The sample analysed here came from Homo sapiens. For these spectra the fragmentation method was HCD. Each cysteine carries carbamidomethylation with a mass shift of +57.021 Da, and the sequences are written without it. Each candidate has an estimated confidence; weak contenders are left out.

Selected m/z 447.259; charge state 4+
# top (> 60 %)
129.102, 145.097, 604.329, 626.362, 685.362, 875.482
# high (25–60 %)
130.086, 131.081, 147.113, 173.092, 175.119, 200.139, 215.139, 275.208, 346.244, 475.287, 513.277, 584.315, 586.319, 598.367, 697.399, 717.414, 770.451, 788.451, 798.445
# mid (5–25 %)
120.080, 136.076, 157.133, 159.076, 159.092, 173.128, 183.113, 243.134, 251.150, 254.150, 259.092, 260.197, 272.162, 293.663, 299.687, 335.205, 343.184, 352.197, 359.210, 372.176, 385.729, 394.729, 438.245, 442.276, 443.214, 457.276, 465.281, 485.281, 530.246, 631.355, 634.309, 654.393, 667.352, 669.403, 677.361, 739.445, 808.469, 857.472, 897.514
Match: TAIRENLISALEEAKK
Conf.: 0.99
Mods: none
Intensity explained: 68%
Cleavages seen: 12 of 15
Organism: Homo sapiens
Precursor neutral mass: 1785.007 Da
Residues the ladder does not order: T1-A2, I3-R4, E5-N6
Peak labels: 129.102 = y(1)-H2O | 130.086 = y(1)-NH3 | 131.081 = int SA-CO | 145.097 = a(2) | 147.113 = y(1) | 159.076 = int SA | 173.092 = b(2) | 200.139 = int AK | 215.139 = int LE-CO | 243.134 = int LE | 254.150 = int ISA-H2O | 259.092 = int EE | 272.162 = int ISA | 275.208 = y(2) | 293.663 = y(5)-H2O^2 | 343.184 = b(6)^2 | 346.244 = y(3) | 359.210 = y(6)^2 | 372.176 = int LEE | 394.729 = y(7)^2 | 438.245 = y(8)^2 | 442.276 = b(4) | 443.214 = int ALEE | 457.276 = y(4)-H2O | 475.287 = y(4) | 513.277 = int IREN | 586.319 = y(5)-H2O | 604.329 = y(5) | 667.352 = b(6)-H2O | 685.362 = b(6) | 717.414 = y(6) | 770.451 = a(7) | 788.451 = y(7) | 798.445 = b(7) | 857.472 = y(8)-H2O | 875.482 = y(8)